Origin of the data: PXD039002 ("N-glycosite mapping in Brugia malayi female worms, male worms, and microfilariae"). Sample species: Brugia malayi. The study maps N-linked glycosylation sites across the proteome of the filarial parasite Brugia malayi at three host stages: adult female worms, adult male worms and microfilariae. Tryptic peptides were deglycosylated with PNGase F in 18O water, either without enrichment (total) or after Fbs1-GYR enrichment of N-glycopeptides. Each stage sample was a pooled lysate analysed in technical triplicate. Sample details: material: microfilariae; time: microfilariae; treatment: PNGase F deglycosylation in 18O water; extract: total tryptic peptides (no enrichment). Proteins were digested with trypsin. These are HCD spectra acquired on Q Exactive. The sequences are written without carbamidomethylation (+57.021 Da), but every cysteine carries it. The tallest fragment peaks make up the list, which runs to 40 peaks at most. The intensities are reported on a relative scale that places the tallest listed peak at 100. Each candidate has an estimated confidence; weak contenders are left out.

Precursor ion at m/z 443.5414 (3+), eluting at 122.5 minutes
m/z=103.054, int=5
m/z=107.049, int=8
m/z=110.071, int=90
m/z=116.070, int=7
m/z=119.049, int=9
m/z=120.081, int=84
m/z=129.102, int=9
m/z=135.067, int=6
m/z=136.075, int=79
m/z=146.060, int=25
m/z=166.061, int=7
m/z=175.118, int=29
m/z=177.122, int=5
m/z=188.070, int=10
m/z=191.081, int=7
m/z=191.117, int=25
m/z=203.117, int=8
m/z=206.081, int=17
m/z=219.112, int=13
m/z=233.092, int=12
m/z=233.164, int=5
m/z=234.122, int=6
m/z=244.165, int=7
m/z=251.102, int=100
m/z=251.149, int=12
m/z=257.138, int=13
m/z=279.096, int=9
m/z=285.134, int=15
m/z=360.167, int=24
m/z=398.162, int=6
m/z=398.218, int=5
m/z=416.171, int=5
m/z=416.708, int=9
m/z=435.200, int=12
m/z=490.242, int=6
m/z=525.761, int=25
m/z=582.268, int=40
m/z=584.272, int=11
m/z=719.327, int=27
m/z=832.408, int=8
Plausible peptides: {"DYAFIHFMER": "99%"}
Modified residues: none; Monoisotopic mass: 1327.6019 Da; Backbone bonds with an ion: 7 of 9; Protein: BMA-HRP-2, isoform a (Bma-hrp-2, A0A0I9NB42); Position in protein: 505-514; Organism: Brugia malayi
Ion assignments:
m/z=103.054, int=5, id=unassigned
m/z=107.049, int=8, id=unassigned
m/z=110.071, int=90, id=imm. H
m/z=116.070, int=7, id=unassigned
m/z=119.049, int=9, id=unassigned
m/z=120.081, int=84, id=imm. F
m/z=129.102, int=9, id=unassigned
m/z=135.067, int=6, id=unassigned
m/z=136.075, int=79, id=imm. Y
m/z=146.060, int=25, id=unassigned
m/z=166.061, int=7, id=unassigned
m/z=175.118, int=29, id=y1
m/z=177.122, int=5, id=unassigned
m/z=188.070, int=10, id=unassigned
m/z=191.081, int=7, id=unassigned
m/z=191.117, int=25, id=int. AF-CO
m/z=203.117, int=8, id=unassigned
m/z=206.081, int=17, id=unassigned
m/z=219.112, int=13, id=int. AF
m/z=233.092, int=12, id=unassigned
m/z=233.164, int=5, id=unassigned
m/z=234.122, int=6, id=unassigned
m/z=244.165, int=7, id=unassigned
m/z=251.102, int=100, id=a2
m/z=251.149, int=12, id=int. IH
m/z=257.138, int=13, id=int. HF-CO
m/z=279.096, int=9, id=b2
m/z=285.134, int=15, id=int. HF
m/z=360.167, int=24, id=y5 2+
m/z=398.162, int=6, id=unassigned
m/z=398.218, int=5, id=int. FIH
m/z=416.171, int=5, id=int. HFM
m/z=416.708, int=9, id=y6 2+
m/z=435.200, int=12, id=y3
m/z=490.242, int=6, id=y7 2+
m/z=525.761, int=25, id=y8 2+
m/z=582.268, int=40, id=y4
m/z=584.272, int=11, id=unassigned
m/z=719.327, int=27, id=y5
m/z=832.408, int=8, id=y6